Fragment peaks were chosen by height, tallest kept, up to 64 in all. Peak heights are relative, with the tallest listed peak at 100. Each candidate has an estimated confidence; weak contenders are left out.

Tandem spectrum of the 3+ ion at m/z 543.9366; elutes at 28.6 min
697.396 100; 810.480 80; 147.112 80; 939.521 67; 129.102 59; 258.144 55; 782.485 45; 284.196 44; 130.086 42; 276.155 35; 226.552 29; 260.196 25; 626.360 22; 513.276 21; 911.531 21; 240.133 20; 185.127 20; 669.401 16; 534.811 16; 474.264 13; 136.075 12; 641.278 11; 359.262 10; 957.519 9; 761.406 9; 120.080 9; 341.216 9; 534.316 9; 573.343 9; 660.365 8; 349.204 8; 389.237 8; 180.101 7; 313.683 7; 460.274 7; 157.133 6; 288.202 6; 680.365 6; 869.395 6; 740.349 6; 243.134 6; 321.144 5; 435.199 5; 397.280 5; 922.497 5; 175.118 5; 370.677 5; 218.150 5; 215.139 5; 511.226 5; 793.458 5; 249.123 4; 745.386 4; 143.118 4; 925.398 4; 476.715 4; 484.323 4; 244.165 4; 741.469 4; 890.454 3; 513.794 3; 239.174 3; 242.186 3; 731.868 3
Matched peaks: y1 +R 175.12, y2 +I 288.20, y4 +GE 474.26, y6 +SV 660.37, y7 +T 761.41, y8 +E 890.45, b5 641.28, b5^2 321.14, b6 +V 740.35, b6^2 370.68, b7 +E 869.40, b7^2 435.20, b2-H2O 276.16, b8-H2O^2 476.72
Proposed sequence: HRMSEVETSVGEIR
Estimated probability: 0.85
Mods: none; Monoisotopic mass: 1628.7941 Da; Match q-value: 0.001; Protein: Methyl-accepting chemotaxis protein (Ferpe_0367, H9UAG4); Protein's organism: Fervidobacterium pennivorans; Neutral mass: 1628.788 Da; Peptide ends: one end was not made by the enzyme; Order taken from the database: H1-E5, S9-V10, G11-E12

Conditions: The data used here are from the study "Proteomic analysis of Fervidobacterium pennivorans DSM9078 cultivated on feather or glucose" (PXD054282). The sample originates from Fervidobacterium pennivorans DSM 9078. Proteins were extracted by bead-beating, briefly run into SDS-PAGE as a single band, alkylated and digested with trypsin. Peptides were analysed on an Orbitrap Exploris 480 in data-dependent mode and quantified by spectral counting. Conditions of this sample: strain: DSM 9078; genome: CP003260. Peptides were generated by digestion with trypsin. MS instrument: Orbitrap Exploris 480.